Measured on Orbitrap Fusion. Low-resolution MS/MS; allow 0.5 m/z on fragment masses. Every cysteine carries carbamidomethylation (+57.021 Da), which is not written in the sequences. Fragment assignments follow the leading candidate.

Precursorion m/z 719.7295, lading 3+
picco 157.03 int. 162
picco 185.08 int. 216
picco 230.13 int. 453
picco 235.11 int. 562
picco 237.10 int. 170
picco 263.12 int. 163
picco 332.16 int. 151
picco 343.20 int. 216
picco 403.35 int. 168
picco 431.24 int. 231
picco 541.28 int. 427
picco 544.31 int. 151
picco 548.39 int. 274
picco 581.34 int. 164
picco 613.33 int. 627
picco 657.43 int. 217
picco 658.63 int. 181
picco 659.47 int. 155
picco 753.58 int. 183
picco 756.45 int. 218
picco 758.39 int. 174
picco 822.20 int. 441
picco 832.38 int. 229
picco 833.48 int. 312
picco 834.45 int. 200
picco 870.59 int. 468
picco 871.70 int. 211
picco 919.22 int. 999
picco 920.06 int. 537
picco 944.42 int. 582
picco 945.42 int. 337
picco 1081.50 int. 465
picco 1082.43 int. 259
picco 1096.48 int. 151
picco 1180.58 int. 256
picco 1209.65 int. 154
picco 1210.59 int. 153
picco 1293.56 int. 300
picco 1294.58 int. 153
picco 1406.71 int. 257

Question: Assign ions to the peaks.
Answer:
mz,ion
185.08,y1
541.28,y9++
548.39,y14+++ or b15+++
613.33,y16+++
753.58,y13++
758.39,y6
822.20,y14++
870.59,y15++
919.22,y16++
944.42,y8
945.42,y8 isotope
1081.50,y9
1082.43,y9 isotope
1180.58,y10
1293.56,y11
1294.58,y11 isotope
1406.71,y12

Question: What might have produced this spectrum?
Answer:
* ALK[Label:13C(6)15N(2)]PPHVILVHGEQNEMAR[Label:13C(6)15N(4)], 0.99

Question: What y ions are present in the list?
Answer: y1, y6, y8, y9, y10, y11, y12, y13, y14, y15 and y16.

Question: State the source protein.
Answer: Cleavage and polyadenylation specificity factor subunit 3 (CPSF3, Q9UKF6), residues 408 to 426.

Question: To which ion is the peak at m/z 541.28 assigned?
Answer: The signal at m/z 541.28 is annotated y9++: the last 9 residues (HGEQNEMAR), charge 2+.

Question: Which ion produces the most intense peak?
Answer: That's y16++ at m/z 919.22, in other words the last 16 residues (PPHVILVHGEQNEMAR), charge 2+.